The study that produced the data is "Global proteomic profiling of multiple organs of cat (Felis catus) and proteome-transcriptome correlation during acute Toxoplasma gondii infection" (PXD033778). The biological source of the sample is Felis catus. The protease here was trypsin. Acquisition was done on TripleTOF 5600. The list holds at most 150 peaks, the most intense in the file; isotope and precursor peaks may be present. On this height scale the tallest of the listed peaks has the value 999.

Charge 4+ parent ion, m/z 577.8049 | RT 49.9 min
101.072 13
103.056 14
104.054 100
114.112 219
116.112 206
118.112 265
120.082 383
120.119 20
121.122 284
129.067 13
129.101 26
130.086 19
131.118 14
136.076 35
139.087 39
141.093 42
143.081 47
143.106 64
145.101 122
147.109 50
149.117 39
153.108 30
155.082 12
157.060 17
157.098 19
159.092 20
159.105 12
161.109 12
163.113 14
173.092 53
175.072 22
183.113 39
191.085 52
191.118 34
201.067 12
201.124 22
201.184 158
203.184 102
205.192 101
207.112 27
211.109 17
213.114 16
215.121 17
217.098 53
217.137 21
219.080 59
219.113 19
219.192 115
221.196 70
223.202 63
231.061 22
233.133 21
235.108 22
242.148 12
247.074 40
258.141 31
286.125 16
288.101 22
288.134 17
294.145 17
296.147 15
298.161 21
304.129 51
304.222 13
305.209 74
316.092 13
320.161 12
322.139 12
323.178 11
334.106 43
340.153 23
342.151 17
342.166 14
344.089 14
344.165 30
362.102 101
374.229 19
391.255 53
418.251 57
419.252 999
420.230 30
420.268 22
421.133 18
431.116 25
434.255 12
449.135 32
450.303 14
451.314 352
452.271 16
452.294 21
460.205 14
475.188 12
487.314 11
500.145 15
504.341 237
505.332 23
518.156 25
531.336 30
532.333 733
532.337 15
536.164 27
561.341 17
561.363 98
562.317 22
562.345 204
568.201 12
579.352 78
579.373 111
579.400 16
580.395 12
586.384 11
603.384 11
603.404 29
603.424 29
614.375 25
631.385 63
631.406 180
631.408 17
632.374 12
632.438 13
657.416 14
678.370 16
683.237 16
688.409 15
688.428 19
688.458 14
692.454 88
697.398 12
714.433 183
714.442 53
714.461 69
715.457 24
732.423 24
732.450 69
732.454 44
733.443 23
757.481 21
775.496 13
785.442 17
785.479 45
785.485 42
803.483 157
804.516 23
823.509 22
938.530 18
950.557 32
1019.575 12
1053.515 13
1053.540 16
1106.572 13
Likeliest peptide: [iTRAQ8plex]-NLVTAFSSMDDMLQK[iTRAQ8plex]
Confidence: 99%
Theoretical neutral mass: 2307.2064 Da
Matched intensity: 56%
Backbone bonds with an ion: 11 of 14
Observed mass: 2307.190 Da
Residues whose order the peaks leave open: S7-M9, L13-Q14
Fragment matches:
104.054 imm. M
114.112 reporter
116.112 reporter
118.112 reporter
120.119 reporter
121.122 reporter
173.092 internal TA
183.113 internal VT-H2O
191.085 internal SM-CO
191.118 internal AF-CO
201.067 internal SM-H2O
201.124 internal VT
207.112 internal FS-CO
219.080 internal SM
219.113 internal AF
231.061 internal DD
235.108 internal FS
242.148 internal LQ
247.074 internal MD
304.129 internal FSS-H2O
305.209 cleaved tag
316.092 internal SMD-H2O
322.139 internal FSS
334.106 internal SMD
391.255 a1
419.252 b1
421.133 internal SSMD
451.314 y1
504.341 a2
532.333 b2
561.363 y2-H2O
562.345 y2-NH3
603.404 a3
614.375 b3-NH3
631.408 b3
692.454 y3
714.442 b4-H2O
732.454 b4
775.496 a5
785.485 b5-H2O
803.483 b5
823.509 y4
938.530 y5
950.557 b6
1019.575 b7-H2O
1053.540 y6